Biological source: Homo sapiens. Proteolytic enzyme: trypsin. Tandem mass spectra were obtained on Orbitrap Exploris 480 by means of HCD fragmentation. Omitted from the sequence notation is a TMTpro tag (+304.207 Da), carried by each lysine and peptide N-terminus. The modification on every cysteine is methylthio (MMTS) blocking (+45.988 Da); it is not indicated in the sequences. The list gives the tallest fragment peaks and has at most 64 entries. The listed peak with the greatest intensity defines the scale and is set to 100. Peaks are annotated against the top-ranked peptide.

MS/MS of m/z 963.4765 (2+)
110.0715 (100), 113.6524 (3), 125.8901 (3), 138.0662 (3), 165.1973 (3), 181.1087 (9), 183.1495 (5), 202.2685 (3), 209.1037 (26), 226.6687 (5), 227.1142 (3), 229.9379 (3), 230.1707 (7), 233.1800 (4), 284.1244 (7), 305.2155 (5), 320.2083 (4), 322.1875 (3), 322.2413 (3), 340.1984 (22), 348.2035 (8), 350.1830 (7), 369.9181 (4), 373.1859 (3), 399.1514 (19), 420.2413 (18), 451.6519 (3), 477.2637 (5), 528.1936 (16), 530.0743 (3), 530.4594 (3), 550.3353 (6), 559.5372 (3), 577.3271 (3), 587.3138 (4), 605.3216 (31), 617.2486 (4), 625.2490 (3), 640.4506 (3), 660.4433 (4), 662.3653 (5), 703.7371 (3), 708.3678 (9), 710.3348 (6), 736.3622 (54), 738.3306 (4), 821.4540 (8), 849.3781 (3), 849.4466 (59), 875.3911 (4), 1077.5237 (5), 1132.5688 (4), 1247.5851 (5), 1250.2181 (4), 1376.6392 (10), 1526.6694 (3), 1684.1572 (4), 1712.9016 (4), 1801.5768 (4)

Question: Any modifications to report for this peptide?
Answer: Negative.

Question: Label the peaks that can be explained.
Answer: 340.20 = y3, 550.34 = y5, 1077.52 = y10, 420.24 = b1, 477.26 = b2, 605.32 = b3, 736.36 = b4, 849.45 = b5, 1132.57 = b8, 1247.59 = b9, 1376.64 = b10, 322.19 = y3-H2O, 587.31 = b3-H2O, 577.33 = a3, 708.37 = a4, 821.45 = a5, 181.11 = HA-CO internal, 209.10 = HA internal, 284.12 = PGE internal, 348.20 = PLH internal, 399.15 = PGED internal, 528.19 = PGEDE internal, 625.25 = PGEDEP internal, 110.07 = Imm-H, 305.22 = intact tag

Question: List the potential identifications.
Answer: DGQMLPGEDEPLHAL (near certain)

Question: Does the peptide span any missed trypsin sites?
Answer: No.

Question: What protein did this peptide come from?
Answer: Splicing factor 1 (SF1, Q15637), residues 192 to 206.

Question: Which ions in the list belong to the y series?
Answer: y3, y5 and y10.

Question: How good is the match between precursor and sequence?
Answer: Expected m/z 963.4835; deviation -7.3 ppm.